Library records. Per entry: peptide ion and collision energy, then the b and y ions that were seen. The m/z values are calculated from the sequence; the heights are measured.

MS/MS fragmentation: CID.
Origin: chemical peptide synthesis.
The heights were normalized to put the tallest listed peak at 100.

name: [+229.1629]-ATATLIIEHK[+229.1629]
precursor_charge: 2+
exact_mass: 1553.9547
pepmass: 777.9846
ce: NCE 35
M/Z        I(rel)     annotation
================================
1254.762   15         y9
1179.693   16         b9
1153.714   13         y8
1082.677   20         y7
1042.635   55         b8
981.629    19         y6
913.592    35         b7
868.545    39         y5
800.508    56         b6
755.461    100        y4
687.424    52         b5
642.377    34         y3
627.885    1          y9^2
590.350    3          b9^2
577.361    3          y8^2
574.340    27         b4
541.842    2          y7^2
513.335    63         y2
491.318    4          y6^2
473.292    16         b3
402.255    13         b2
376.276    41         y1
301.207    10         b1
//

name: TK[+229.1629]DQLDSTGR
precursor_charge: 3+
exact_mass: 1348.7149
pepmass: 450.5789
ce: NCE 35
M/Z        I(rel)     annotation
================================
702.398    8          b4
648.331    45         y6
624.841    2          y9^2
588.309    11         b9^2
574.340    12         b3
559.798    2          b8^2
535.247    100        y5
509.274    4          b7^2
465.758    16         b6^2
459.313    42         b2
420.220    45         y4
408.245    56         b5^2
388.698    7          y7^2
351.703    29         b4^2
333.188    10         y3
324.669    5          y6^2
287.674    10         b3^2
232.140    5          y2
230.160    9          b2^2
210.614    4          y4^2
175.119    16         y1
//

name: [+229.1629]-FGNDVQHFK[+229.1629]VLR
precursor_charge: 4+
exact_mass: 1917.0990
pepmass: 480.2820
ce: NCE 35
M/Z        I(rel)     annotation
================================
891.598    8          y5
890.457    6          b6
771.441    1          y11^2
762.398    14         b5
685.909    3          y9^2
663.330    75         b4
628.395    5          y8^2
587.796    13         b8^2
582.003    12         b11^3
578.861    100        y7^2
548.303    8          b3
544.308    12         b10^3
514.262    58         b7^2
511.286    5          b9^3
457.608    4          y9^3
446.303    26         y5^2
434.260    4          b2
419.266    75         y8^3
387.271    3          y3
386.243    3          y7^3
377.239    8          b1
372.768    9          y4^2
343.557    34         y6^3
288.203    3          y2
175.119    4          y1
//

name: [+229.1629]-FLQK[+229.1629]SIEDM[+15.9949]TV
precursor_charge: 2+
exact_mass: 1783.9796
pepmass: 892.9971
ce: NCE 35
M/Z        I(rel)     annotation
================================
1408.755   2          y10
1304.798   2          b7
1175.755   3          b6
1167.613   2          y8
975.639    3          b4
834.458    12         b10^2
783.934    9          b9^2
710.416    100        b8^2
652.903    17         b7^2
618.381    3          b3
588.381    7          b6^2
531.839    3          b5^2
490.323    3          b2
377.239    3          b1
//

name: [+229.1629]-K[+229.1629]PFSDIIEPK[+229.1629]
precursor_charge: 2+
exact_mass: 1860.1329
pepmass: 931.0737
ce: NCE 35
M/Z        I(rel)     annotation
================================
1485.872   2          b9
1388.819   62         b8
1274.719   48         y9
1259.776   20         b7
1177.667   1          y8
1146.692   12         b6
1033.608   47         b5
1030.598   5          y7
943.566    2          y6
918.581    3          b4
831.549    6          b3
828.539    35         y5
743.440    4          b9^2
715.455    9          y4
694.913    5          b8^2
630.392    6          b7^2
602.371    15         y3
589.337    2          y8^2
587.428    65         b1
573.850    4          b6^2
517.308    11         b5^2
473.328    100        y2
472.287    3          y6^2
376.276    17         y1
//

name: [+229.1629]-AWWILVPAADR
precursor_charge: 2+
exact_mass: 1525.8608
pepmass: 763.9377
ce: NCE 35
M/Z        I(rel)     annotation
================================
1352.756   16         b10
1237.729   2          b9
1226.668   48         y10
1166.692   2          b8
1040.589   64         y9
998.602    100        b6
899.534    87         b5
854.509    54         y8
786.450    54         b4
741.425    64         y7
673.366    62         b3
628.341    37         y6
529.273    61         y5
487.287    43         b2
432.220    3          y4
361.183    1          y3
301.207    31         b1
290.146    2          y2
//

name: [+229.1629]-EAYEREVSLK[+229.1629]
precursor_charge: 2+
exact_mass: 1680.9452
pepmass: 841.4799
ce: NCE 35
M/Z        I(rel)     annotation
================================
1323.747   9          y9
1306.684   12         b9
1252.710   4          y8
1193.600   6          b8
1106.568   6          b7
1089.646   6          y7
1007.500   8          b6
960.604    20         y6
878.457    6          b5
804.503    13         y5
722.356    25         b4
675.460    15         y4
662.377    100        y9^2
653.846    5          b9^2
626.859    4          y8^2
597.304    3          b8^2
593.313    8          b3
576.392    15         y3
545.327    2          y7^2
489.360    8          y2
480.806    11         y6^2
430.250    7          b2
376.276    18         y1
359.213    10         b1
//

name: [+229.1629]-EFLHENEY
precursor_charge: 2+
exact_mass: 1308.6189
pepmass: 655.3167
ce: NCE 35
M/Z        I(rel)     annotation
================================
999.510    2          b6
885.467    20         b5
804.352    1          y6
756.424    23         b4
691.268    6          y5
619.365    18         b3
564.780    100        b7^2
554.209    2          y4
506.281    4          b2
500.258    32         b6^2
443.237    16         b5^2
425.167    2          y3
378.716    8          b4^2
359.213    1          b1
//

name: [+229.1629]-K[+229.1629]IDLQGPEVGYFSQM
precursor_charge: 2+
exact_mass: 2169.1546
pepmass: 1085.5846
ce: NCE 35
M/Z        I(rel)     annotation
================================
1658.952   3          b11
1495.888   5          b10
1438.867   21         b9
1355.630   5          y12
1339.799   19         b8
1242.546   2          y11
1114.487   33         y10
1113.703   16         b6
1057.466   66         y9
1056.682   48         b5
1011.059   10         b14^2
960.413    3          y8
947.030    10         b13^2
928.623    17         b4
903.514    40         b12^2
831.371    100        y7
829.980    53         b11^2
815.539    86         b3
748.448    43         b10^2
732.302    3          y6
719.937    45         b9^2
700.512    12         b2
675.281    2          y5
670.403    41         b8^2
605.882    2          b7^2
587.428    16         b1
512.217    3          y4
365.149    2          y3
//

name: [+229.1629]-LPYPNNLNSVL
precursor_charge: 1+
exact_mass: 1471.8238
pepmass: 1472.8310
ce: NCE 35
M/Z        I(rel)     annotation
================================
1341.736   100        b10
1242.668   29         b9
1155.636   25         b8
1130.584   90         y10
1041.593   17         b7
1033.531   2          y9
928.509    13         b6
870.468    37         y8
814.466    9          b5
700.423    3          b4
659.372    1          y6
603.370    22         b3
//

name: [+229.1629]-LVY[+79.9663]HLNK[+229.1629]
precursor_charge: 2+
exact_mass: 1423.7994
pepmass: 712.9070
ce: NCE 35
M/Z        I(rel)     annotation
================================
1082.560   44         y6
1049.538   51         b6
983.491    28         y5
935.495    33         b5
822.411    24         b4
740.462    24         y4
685.352    50         b3
603.403    27         y3
541.784    12         y6^2
525.273    4          b6^2
492.249    4          y5^2
490.319    29         y2
468.251    2          b5^2
442.323    36         b2
411.709    4          b4^2
376.276    100        y1
370.734    1          y4^2
343.254    31         b1
//

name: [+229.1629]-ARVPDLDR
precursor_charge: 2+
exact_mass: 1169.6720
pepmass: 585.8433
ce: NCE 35
M/Z        I(rel)     annotation
================================
996.568    75         b7
768.457    100        b5
714.378    3          y6
615.310    4          y5
556.377    33         b3
518.257    3          y4
498.787    31         b7^2
457.308    5          b2
441.274    2          b6^2
403.230    78         y3
384.732    23         b5^2
301.207    1          b1
175.119    19         y1
//